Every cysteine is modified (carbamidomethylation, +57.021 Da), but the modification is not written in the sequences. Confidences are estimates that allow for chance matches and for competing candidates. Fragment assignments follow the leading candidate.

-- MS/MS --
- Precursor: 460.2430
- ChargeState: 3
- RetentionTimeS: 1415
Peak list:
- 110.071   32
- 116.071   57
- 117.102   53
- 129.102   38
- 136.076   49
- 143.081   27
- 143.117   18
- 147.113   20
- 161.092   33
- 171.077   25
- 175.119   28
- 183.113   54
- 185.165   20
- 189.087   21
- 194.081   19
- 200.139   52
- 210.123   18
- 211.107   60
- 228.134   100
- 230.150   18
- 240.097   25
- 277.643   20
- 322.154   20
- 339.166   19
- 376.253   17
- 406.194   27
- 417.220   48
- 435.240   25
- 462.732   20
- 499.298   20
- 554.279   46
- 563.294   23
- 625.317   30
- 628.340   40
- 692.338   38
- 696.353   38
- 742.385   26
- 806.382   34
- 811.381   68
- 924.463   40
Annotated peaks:
175.119,y1 +R
417.220,y4 +ANG
554.279,y5 +H
277.643,y5(2+)
625.317,y6 +A
696.353,y7 +A
811.381,y8 +D
406.194,y8(2+)
924.463,y9 +I
462.732,y9(2+)
228.134,b2 +VQ
210.123,b2-18
211.107,b2-17
339.166,b3-17
200.139,a2
143.081,int(AA)
110.071,imm. H
Best match: VQQVIDAAHANGR
Match confidence: moderate
Close rivals: VQQVLDAAHANGR - very low
These differ only by I and L, which have the same mass.

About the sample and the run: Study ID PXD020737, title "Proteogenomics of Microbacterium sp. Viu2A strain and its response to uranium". Organism: Microbacterium sp. Conditions of this sample: strain: Viu2A. The proteins had been digested by trypsin. Mass spectrometer: Q Exactive HF.